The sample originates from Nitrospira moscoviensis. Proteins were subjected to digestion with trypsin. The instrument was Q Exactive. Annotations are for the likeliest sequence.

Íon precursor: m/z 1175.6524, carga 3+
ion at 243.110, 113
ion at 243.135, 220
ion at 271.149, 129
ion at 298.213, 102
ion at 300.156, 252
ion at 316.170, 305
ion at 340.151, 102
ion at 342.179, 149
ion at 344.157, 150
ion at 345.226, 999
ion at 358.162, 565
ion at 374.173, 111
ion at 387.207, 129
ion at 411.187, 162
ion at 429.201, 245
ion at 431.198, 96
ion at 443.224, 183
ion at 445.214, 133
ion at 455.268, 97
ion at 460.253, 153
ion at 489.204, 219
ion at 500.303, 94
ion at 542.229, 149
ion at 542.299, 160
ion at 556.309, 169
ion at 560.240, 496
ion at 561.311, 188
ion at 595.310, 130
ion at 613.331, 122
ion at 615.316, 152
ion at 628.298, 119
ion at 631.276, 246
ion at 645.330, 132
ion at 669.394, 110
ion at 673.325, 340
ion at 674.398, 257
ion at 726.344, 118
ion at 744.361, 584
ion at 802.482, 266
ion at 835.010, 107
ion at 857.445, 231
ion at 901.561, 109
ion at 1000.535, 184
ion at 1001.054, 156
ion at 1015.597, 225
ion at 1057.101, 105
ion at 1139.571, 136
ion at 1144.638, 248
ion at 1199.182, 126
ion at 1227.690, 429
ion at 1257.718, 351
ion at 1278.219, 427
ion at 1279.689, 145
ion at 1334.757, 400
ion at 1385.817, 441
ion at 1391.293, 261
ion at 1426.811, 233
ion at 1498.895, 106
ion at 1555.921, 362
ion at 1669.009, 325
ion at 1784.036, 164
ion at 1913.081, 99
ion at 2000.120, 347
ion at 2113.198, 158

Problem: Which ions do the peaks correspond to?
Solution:
345.226	y3
460.253	y4
802.482	y7
901.561	y8
1015.597	y9
1144.638	y10
1257.718	y11
1385.817	y12
1498.895	y13
1555.921	y14
1669.009	y15
835.010	y15++
1784.036	y16
1913.081	y17
2000.120	y18
2113.198	y19
1057.101	y19++
1199.182	y22++
1227.690	y23++
1278.219	y24++
1334.757	y25++
1391.293	y26++
1426.811	y27++
316.170	b3
445.214	b4
560.240	b5
673.325	b6
744.361	b7
857.445	b8
443.224	y4-NH3
542.229	b5-H2O
726.344	b7-H2O
645.330	a6
243.110	internal GGQ
243.135	internal LE
298.213	internal IAI
300.156	internal DIA
340.151	internal LED-H2O
342.179	internal GGQV
344.157	internal TGGQ
358.162	internal LED
374.173	internal MLE
429.201	internal EDIA
489.204	internal MLED

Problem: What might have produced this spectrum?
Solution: AMLEDIAILTGGQVISEDLGIKLENVKLTDLGR
Confidence: near certain, 99%

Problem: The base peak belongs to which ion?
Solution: Ion: y3. m/z: 345.226. Corresponds to the last 3 residues (LGR), charge 1+.

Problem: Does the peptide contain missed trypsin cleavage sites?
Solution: 2 left uncut: after K22 and K27.

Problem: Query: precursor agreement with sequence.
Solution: The m/z should be 1175.6463 in theory, so the error is +5.2 ppm.